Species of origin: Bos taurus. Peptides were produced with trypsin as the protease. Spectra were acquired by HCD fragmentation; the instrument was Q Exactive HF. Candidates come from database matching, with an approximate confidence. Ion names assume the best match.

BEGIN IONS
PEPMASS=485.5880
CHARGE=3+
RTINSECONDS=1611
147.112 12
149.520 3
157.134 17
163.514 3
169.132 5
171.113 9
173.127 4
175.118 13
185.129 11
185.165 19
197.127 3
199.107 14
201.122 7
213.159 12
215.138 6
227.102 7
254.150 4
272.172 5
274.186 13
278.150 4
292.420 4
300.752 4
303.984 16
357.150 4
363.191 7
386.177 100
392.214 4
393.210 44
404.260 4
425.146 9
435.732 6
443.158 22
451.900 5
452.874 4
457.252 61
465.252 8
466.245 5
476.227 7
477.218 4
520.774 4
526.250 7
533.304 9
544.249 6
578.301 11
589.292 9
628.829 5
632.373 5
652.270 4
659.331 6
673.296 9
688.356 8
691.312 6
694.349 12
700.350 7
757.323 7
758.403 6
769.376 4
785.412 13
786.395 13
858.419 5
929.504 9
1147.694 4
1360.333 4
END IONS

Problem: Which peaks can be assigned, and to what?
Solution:
147.112  y1
404.260  y3
533.304  y4
632.373  y5
929.504  y8
465.252  y8^2
578.301  y10^2
628.829  y11^2
199.107  b2
526.250  b5
694.349  b7
520.774  y9-18^2
171.113  a2

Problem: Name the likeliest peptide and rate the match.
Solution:
- TPTPEPAEVETRK 99%

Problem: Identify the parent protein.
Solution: Nuclear receptor-binding protein (NRBP1, A0AAA9S957), residues 443 to 455.

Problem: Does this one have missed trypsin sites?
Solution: n = 1; after R12.

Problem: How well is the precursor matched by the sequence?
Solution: Since the calculated m/z is 485.5877, the error works out to +0.6 ppm.